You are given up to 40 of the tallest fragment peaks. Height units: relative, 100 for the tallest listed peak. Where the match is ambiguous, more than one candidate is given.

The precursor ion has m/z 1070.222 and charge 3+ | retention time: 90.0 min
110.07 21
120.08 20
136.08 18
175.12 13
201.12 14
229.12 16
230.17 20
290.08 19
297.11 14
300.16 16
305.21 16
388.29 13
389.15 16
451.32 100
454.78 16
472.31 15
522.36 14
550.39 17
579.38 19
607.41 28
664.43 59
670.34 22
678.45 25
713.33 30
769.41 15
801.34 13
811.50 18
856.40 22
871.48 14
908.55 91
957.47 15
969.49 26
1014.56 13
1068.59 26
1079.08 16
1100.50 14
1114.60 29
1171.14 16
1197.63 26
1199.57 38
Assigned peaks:
120.08,imm. F
201.12,int(IS)
229.12,int(EV)
290.08,int(EC[Carbamidomethyl])
300.16,b(3)+
305.21,intact tag
389.15,int(VEC[Carbamidomethyl])
451.32,y(1)+
454.78,y(6)++
550.39,y(2)+
607.41,y(3)+
664.43,y(4)+
670.34,b(6)+
769.41,b(7)+
811.50,y(5)+
908.55,y(6)+
957.47,b(9)+
1068.59,y(7)+
1197.63,y(8)+
Possible sequences: {"VAEQLEVGMVGVNEGLISSVEC[Carbamidomethyl]PFGGVK[TMTpro]": 0.90}
Modified residues: carbamidomethylation on C22 and a TMTpro tag on K28
Theoretical neutral mass: 3207.6480 Da
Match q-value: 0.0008
Source protein: Succinate-semialdehyde dehydrogenase, mitochondrial (Aldh5a1, Q8BWF0)
Protein positions: 469-496
Protein's organism: Mus musculus
Stretches of unproven order: V1-E3, Q4-E6, G8-M9, V10-V20

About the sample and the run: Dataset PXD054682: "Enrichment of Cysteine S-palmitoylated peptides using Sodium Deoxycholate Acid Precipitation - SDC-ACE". Species in the dataset: Acyrthosiphon pisum and Mus musculus. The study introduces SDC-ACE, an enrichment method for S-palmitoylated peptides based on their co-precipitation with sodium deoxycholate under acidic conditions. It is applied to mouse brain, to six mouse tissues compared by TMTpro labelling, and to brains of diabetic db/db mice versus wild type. Carbonate membrane enrichment, NEM blocking of free cysteines, Lys-C/trypsin digestion, TMTpro labelling, SDC acid precipitation, DTT de-palmitoylation and iodoacetamide alkylation, high-pH RP fractionation into 20 fractions; nanoLC C18, Orbitrap Exploris 480, HCD. Sample conditions: material: tissue membrane protein fraction (pooled TMT mix of six tissues); tmt channels: kidney, heart, brain, liver, brown adipose tissue, white adipose tissue (2 replicates each), tissue mixture; extract: SDC-ACE enriched de-palmitoylated peptides; method: TMTpro labelling, high pH RP fractionation, Orbitrap Exploris 480, HCD; fraction: high pH fraction 04. Cleavage enzyme: trypsin. Fragment ions were generated by HCD.